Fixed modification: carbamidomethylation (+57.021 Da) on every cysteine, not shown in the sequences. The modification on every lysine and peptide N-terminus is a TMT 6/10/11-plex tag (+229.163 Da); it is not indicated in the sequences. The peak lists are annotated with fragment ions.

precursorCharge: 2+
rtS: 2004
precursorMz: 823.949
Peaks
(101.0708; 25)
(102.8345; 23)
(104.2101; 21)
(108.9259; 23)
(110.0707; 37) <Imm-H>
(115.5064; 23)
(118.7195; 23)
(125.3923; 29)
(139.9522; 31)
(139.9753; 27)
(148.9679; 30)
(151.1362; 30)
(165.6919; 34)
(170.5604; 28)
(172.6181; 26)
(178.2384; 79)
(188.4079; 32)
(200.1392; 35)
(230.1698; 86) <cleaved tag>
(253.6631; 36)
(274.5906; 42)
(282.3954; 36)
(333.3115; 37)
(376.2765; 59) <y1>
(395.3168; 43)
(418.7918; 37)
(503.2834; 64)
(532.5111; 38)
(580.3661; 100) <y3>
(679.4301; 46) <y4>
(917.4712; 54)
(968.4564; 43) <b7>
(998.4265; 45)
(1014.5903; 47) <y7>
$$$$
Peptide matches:
1) SDNSPTHVGFK - 90%
Elemental formula: C67[13C]8H117N17[15N]2O22; Monoisotopic mass: 1645.8830 Da; Bond coverage: 4 of 10; Organism: Felis catus; Order not fixed by the main ion series: S1-S4, P5-H7, G9-F10

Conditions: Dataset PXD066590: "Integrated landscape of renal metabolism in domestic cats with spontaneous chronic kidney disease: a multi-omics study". The material is from Felis catus. Sample details: material: kidney cortex. The protease here was trypsin. Acquired on Orbitrap Fusion Lumos.